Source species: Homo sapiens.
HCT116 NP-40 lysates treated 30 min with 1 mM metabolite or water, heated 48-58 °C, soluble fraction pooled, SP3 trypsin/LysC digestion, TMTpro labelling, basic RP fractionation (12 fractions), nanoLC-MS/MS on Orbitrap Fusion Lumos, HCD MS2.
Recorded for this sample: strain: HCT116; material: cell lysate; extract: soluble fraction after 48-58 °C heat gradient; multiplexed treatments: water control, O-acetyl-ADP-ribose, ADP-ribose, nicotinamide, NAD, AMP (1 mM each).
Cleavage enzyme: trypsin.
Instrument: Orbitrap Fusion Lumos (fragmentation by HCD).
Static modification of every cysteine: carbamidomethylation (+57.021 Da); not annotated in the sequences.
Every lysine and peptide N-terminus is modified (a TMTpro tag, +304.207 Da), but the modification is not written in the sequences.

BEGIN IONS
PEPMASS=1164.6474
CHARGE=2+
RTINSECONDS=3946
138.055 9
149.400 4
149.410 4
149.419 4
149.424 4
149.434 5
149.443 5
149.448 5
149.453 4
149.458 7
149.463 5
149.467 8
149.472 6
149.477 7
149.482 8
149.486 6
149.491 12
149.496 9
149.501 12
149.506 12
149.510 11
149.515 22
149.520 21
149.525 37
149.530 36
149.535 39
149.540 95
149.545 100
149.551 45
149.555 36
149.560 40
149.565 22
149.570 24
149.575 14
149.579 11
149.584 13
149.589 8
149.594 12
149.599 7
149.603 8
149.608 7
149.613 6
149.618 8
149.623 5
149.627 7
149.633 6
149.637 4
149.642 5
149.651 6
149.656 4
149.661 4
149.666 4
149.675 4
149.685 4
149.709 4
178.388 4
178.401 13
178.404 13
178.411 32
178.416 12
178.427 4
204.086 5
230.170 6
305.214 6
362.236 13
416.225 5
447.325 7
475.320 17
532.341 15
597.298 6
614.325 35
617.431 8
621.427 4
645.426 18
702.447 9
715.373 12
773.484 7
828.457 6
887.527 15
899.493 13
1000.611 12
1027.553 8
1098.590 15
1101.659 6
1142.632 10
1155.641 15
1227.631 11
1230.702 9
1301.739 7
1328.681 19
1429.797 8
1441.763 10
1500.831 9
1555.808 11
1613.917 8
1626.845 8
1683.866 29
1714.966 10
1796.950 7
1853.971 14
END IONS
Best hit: GLGLGANLTEAQALTPTGPSR
Confidence: 0.99
Competing matches: none
Modified residues: only the fixed ones
Calculated monoisotopic mass: 2327.2770 Da
Share of listed intensity explained: 31%
Protein match: G-patch domain and KOW motifs-containing protein (GPKOW, Q92917)
Protein's organism: Homo sapiens
Ions assigned:
614.325,y_6
1683.866,y_17
1328.681,y_13
645.426,b_4
475.320,b_2
532.341,b_3
1098.590,y_11
887.527,b_7
1155.641,precursor-H2O^2
1853.971,y_19
362.236,b_1
899.493,y_9
1000.611,b_8
715.373,y_7
1555.808,y_15
1227.631,y_12
1714.966,b_15
1441.763,y_14
1230.702,b_10
702.447,b_5
1500.831,b_13
1429.797,b_12
1626.845,y_16
617.431,a_4
1027.553,y_10
1613.917,b_14
1301.739,b_11
447.325,a_2
773.484,b_6
1796.950,y_18
828.457,y_8
305.214,intact tag
597.298,y_6-NH3
1101.659,b_9
416.225,y_4